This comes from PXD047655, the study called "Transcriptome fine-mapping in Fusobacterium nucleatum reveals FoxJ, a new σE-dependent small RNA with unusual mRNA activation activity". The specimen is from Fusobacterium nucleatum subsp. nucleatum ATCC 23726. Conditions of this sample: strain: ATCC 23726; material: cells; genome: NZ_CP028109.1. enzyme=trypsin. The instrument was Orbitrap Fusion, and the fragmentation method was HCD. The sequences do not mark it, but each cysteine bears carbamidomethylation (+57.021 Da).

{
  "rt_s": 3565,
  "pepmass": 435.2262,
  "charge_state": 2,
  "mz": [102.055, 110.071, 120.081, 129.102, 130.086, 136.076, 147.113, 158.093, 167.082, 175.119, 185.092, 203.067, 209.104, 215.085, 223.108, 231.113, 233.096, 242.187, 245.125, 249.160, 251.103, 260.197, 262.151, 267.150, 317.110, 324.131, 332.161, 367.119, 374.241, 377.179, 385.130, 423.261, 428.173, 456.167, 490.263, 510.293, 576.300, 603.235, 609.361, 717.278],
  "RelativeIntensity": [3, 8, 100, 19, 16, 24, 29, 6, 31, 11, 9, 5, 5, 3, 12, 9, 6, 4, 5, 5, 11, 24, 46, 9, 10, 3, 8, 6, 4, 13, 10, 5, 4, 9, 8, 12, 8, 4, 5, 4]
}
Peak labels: a1 102.055, y1-H2O 129.102, y1-NH3 130.086, immonium Y 136.076, y1 147.113, a2 233.096, y2-H2O 242.187, y2 260.197, a3 332.161, y3 423.261, y4 510.293, y5 609.361
Top candidate: EMVSYLK
Confidence: very strong
Elemental formula: C39H64N8O12S
Theoretical neutral mass: 868.4364 Da
Bonds covered: 5 of 6
Source protein: Tetratricopeptide repeat protein (HMPREF0397_1026, D5RCU1)
Position in protein: 198-204
Precursor neutral mass: 868.438 Da
Probably co-isolated: CSHAFNVLDSR, charge 3, m/z 435.87; its peaks: y1 175.119, y2 262.151, y3 377.179, b3 385.130, b4 456.167, y4 490.263, b5 603.235, b6 717.278